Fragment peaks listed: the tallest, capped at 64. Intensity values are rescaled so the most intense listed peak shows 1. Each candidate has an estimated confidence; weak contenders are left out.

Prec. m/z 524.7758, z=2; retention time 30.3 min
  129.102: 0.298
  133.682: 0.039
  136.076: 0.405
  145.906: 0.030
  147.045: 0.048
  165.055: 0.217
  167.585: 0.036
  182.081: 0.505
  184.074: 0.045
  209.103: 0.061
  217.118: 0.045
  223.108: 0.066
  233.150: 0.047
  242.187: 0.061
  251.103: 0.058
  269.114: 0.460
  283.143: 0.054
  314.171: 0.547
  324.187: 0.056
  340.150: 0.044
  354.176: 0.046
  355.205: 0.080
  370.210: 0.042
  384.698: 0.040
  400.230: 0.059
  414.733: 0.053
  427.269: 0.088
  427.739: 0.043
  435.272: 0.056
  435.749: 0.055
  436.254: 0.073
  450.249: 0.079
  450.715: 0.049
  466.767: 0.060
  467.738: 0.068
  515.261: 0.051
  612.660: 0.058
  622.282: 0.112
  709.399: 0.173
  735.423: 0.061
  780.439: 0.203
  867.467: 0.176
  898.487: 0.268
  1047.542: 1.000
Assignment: IKANPNAASY
Conf.: very high
Lower-ranked matches: none close
Modifications: none
Chemical formula: C46H73N13O15
Explained intensity: 40%
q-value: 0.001
Source protein: Protein O-mannosyl-transferase TMTC4 (TMTC4, Q5T4D3)
Location: 679-688
Taxon: Homo sapiens
Neutral mass: 1047.537 Da
What each peak is: y(1)+ (182.081), y(2)+ (269.114), Imm-Y (136.076), b(8)+ (780.439), b(9)+ (867.467), b(7)+ (709.399), y(6)+ (622.282), b(4)+ (427.269), b(7)++ (355.205), b(2)+ (242.187), y(2)-H2O+ (251.103), internal-ANP (283.143), internal-PNAA (354.176), y(3)+ (340.150)

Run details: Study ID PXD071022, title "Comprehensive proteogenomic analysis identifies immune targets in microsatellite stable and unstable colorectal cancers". The sample comes from Homo sapiens. Conditions of this sample: material: primary tumor tissue (colon); clinical group: colorectal adenocarcinoma; extract: HLA class I peptides (W6/32 immunoprecipitation). The peptides were analyzed without enzymatic digestion. MS/MS acquired on Orbitrap Ascend.